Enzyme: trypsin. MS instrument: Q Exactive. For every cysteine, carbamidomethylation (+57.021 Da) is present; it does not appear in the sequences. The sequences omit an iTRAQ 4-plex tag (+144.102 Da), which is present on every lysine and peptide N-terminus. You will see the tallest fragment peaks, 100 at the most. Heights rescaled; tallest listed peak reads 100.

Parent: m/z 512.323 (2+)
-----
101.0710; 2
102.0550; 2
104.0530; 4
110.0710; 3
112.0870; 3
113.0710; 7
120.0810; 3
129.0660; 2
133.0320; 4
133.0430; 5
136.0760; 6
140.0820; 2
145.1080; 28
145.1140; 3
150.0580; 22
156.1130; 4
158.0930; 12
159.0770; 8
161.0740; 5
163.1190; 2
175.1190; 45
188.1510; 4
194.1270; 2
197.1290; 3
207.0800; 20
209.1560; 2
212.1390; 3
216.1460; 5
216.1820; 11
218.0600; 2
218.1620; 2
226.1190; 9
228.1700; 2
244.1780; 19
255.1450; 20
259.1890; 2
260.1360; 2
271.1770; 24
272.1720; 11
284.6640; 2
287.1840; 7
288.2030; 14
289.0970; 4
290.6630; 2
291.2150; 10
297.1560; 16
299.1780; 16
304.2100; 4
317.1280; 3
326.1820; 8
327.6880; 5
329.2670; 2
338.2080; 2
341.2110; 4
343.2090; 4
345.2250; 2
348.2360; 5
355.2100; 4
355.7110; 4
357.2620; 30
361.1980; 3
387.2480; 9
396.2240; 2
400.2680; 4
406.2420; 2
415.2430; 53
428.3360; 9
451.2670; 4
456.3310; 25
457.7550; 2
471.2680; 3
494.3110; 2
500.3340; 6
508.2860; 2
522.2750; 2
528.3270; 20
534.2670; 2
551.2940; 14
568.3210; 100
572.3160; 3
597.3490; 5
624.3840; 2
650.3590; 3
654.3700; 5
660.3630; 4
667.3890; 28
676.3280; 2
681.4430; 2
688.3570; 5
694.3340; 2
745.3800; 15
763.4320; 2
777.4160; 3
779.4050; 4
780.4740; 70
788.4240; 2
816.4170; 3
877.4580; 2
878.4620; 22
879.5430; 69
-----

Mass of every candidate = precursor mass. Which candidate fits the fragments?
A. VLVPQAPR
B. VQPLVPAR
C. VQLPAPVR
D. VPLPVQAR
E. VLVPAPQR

Chosen: A (VLVPQAPR).

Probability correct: 99%
Marked peaks: imm. Q at 101.0710, imm. R-NH3 at 112.0870, whole tag at 145.1080, y1-NH3 at 158.0930, y1 at 175.1190, int(VP) at 197.1290, a1 at 216.1820, int(PQ) at 226.1190, b1 at 244.1780, y2-NH3 at 255.1450, y2 at 272.1720, y5(2+) at 284.6640, int(PQA) at 297.1560, y3-NH3 at 326.1820, a2 at 329.2670, y3 at 343.2090, b2 at 357.2620, int(VPQA) at 396.2240, a3 at 428.3360, b3 at 456.3310, y4 at 471.2680, y5-NH3 at 551.2940, y5 at 568.3210, y6-NH3 at 650.3590, y6 at 667.3890, b5 at 681.4430, y7 at 780.4740